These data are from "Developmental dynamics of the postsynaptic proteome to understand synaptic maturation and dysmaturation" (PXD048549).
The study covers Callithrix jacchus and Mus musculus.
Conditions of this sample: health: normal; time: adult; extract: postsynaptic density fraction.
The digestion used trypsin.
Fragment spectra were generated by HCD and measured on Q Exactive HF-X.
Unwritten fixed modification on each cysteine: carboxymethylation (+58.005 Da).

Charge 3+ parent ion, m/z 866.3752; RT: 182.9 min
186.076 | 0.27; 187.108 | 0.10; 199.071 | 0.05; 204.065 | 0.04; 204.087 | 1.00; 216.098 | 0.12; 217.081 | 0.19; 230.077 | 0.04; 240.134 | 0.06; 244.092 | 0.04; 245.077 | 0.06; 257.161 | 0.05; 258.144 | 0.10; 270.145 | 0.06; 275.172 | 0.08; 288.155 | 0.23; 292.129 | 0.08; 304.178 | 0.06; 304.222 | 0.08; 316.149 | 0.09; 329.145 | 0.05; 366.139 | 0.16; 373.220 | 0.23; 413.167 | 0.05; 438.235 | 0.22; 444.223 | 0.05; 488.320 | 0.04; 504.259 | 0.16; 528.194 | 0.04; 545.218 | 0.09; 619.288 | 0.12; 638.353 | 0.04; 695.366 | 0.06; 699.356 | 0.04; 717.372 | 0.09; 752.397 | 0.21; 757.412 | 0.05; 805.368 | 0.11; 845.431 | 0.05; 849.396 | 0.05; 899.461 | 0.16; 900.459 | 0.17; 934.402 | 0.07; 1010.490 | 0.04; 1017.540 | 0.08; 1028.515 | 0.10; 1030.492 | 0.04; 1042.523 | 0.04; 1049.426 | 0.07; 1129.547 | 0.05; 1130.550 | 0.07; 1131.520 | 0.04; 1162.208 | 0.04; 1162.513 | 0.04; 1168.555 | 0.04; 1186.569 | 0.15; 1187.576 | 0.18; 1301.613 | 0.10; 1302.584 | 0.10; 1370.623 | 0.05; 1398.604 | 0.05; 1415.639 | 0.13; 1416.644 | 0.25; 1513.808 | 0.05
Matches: {"KSVDTSVQTDDEDQDEWDMPTR": "fairly high, 90%"}
Modifications: none
Intensity explained: 14%
Bond coverage: 8 of 21
Protein: Protein piccolo (PCLO, F7GR19)
Residues: 3436-3457
Measured neutral mass: 2596.104 Da
Identified fragments: 373.220 [y3], 504.259 [y4], 619.288 [y5], 805.368 [y6], 717.372 [b7], 1049.426 [y8], 934.402 [y7], 845.431 [b8], 699.356 [b7-H2O]